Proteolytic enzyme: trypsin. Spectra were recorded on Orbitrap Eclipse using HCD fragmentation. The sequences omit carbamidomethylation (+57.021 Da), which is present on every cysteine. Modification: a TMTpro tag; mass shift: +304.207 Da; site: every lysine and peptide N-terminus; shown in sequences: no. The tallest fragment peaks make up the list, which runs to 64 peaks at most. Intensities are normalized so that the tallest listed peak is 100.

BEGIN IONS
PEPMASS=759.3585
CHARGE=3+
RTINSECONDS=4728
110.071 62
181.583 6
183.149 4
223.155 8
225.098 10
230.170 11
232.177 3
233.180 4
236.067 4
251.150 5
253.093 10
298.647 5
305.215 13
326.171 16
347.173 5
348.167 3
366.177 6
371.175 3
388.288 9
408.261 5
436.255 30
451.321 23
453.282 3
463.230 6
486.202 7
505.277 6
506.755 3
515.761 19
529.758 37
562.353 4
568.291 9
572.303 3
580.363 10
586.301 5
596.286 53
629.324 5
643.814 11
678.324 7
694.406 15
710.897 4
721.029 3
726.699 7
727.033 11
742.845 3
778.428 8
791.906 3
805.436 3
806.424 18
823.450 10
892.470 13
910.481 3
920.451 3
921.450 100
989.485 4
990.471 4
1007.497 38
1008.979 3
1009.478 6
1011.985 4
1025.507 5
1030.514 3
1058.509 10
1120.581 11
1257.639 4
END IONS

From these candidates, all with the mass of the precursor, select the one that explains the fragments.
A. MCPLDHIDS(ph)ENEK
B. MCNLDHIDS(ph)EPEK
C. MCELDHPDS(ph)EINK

It's A: MCPLDHIDS(ph)ENEK. b and y ions with a match: 12 for A, 4 for B and 3 for C.

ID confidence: firm
Assigned peaks:
110.071	immonium H
223.155	int HI-CO
225.098	int DH-CO
251.150	int HI
253.093	int DH
305.215	cleaved tag
326.171	int PLD
366.177	int LDH
371.175	int CPL
408.261	a1
436.255	b1
451.321	y1
463.230	int PLDH
486.202	int CPLD
529.758	b6^2+
562.353	y2-H2O
568.291	a2
580.363	y2
586.301	b7^2+
596.286	b2
629.324	y8-H3PO4^2+
643.814	b8^2+
694.406	y3
726.699	precursor-H3PO4^3+
727.033	precursor-H3PO4^3+ iso1
742.845	b10-H3PO4^2+
778.428	a4
791.906	y11-H3PO4^2+
805.436	y4-H2O
806.424	b4
823.450	y4
892.470	y5-H3PO4
921.450	b5
1007.497	y6-H3PO4
1030.514	a6
1058.509	b6
1120.581	y7-H3PO4
1257.639	y8-H3PO4